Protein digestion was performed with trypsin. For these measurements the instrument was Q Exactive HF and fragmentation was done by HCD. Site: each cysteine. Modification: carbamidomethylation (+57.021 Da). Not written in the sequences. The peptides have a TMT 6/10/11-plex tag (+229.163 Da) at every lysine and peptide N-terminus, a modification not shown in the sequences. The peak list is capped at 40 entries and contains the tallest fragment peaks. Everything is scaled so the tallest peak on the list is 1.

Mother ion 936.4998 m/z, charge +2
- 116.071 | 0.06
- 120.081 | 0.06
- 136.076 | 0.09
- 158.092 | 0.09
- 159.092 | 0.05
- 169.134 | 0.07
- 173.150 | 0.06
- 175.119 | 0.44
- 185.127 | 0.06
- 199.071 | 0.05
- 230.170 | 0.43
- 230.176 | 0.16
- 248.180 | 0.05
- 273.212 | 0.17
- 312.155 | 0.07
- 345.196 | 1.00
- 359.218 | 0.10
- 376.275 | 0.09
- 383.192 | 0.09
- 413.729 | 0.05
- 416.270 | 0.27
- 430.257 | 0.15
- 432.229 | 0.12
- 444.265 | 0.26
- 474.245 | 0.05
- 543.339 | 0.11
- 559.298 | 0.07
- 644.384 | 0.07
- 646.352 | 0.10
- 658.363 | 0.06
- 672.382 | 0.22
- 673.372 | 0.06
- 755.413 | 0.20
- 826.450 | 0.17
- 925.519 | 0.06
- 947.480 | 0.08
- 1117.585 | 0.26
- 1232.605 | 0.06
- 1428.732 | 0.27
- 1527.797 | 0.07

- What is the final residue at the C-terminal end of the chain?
  Arginine [R].

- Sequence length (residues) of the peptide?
  16 amino acid residues.

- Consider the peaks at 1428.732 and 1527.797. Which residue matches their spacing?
  Observed difference: 99.065. Matching residue: valine (V). Residue mass: 99.068.

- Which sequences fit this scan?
  1) DVPVDAVATEAATIDR - almost certain, 99%

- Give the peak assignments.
  158.092 [y1-NH3], 175.119 [y1], 230.170 [tag ion], 312.155 [int PVD], 345.196 [b1], 383.192 [int PVDA], 416.270 [a2], 444.265 [b2], 474.245 [y9++], 559.298 [y11++], 646.352 [y6], 755.413 [b5], 826.450 [b6], 925.519 [b7], 947.480 [y9], 1117.585 [y11], 1232.605 [y12], 1428.732 [y14], 1527.797 [y15]

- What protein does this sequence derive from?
  Probable ATP-dependent RNA helicase DDX59 (DDX59, Q5T1V6), residues 39 to 54.

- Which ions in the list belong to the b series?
  b1, b2, b5, b6 and b7.